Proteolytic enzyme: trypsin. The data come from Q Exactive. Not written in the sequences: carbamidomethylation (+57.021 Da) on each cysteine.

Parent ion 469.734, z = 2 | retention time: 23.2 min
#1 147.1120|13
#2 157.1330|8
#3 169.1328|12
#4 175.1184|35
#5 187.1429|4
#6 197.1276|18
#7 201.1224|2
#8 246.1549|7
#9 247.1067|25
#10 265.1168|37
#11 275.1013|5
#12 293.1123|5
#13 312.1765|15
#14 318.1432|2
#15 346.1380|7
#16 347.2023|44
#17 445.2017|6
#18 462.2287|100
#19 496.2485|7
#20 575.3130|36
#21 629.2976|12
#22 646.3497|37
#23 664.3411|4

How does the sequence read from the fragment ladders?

The neutral mass of the precursor (m/z 469.734, 2+) is 937.453 Da.

Start at 19.018 (water plus a proton) and follow the y series from the C-terminus:
y1 175.1184: +156.1006 = R
y2 246.1549: +71.0365 = A
y3 347.2023: +101.0474 = T
y4 462.2287: +115.0264 = perhaps D
y5 575.3130: +113.0843 = L/I
y6 646.3497: +71.0367 = A
Mass difference, last y ion to MH+: 292.11 = a mass that would fit E + Y

What the steps support is <gap 292.11>AL<gap 115.0264>TAR; they leave the rest open. Mass does not tell L from I, so L stands for either.

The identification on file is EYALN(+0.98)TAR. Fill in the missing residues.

The gap of 292.11 is EY, calculated 292.106.
The gap of 115.0264 is N(+0.98), calculated 115.027.
Calculated mass 937.451 Da; observed 937.453 Da.

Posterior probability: 99%
Ions assigned:
175.1184 y1
246.1549 y2
347.2023 y3
462.2287 y4
575.3130 y5
646.3497 y6
293.1123 b2
445.2017 y4-NH3
275.1013 b2-H2O
346.1380 b3-H2O
265.1168 a2